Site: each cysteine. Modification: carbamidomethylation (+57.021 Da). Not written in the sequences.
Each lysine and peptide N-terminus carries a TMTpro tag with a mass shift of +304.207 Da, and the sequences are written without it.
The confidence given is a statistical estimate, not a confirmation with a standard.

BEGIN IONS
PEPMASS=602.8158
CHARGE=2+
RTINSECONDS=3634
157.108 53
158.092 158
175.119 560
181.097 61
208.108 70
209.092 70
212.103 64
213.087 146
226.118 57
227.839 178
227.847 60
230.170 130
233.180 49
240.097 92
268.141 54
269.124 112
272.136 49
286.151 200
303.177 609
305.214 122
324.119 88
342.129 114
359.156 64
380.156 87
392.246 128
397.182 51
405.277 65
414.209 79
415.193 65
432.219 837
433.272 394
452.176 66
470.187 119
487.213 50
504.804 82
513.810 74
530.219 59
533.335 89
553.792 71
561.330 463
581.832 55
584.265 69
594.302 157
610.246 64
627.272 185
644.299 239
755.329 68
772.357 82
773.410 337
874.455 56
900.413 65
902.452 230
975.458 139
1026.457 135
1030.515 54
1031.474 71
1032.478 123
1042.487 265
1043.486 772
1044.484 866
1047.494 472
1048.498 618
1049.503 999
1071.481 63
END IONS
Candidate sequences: {"QQPDEQR": 0.98}
Modified residues: only the fixed ones
Theoretical neutral mass: 1203.6169 Da
Precursor mass error: +0.2 ppm
Share of listed intensity explained: 47%
Bond coverage: 5 of 6
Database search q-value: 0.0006
Species: Homo sapiens
Order taken from the database: P3-D4
Matched peaks: y1-18 at 157.108 | y1-17 at 158.092 | y1 at 175.119 | internal-PD at 213.087 | internal-QP at 226.118 | y2-17 at 286.151 | y2 at 303.177 | whole tag at 305.214 | internal-PDE-18 at 324.119 | internal-PDE at 342.129 | a1 at 405.277 | y3-18 at 414.209 | y3-17 at 415.193 | y3 at 432.219 | b1 at 433.272 | internal-QPDE at 470.187 | y4-17 at 530.219 | a2 at 533.335 | b2 at 561.330 | parent-17^2+ at 594.302 | y5-17 at 627.272 | y5 at 644.299 | y6-17 at 755.329 | y6 at 772.357 | b4 at 773.410 | a5 at 874.455 | b5 at 902.452 | b6 at 1030.515

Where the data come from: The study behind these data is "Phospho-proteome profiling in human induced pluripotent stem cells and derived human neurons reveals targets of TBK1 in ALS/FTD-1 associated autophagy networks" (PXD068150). The biological source of the sample is Homo sapiens. The sample: method: TMTpro 18-plex, Orbitrap HCD MS2. The protease used was trypsin. Tandem mass spectra were obtained by HCD.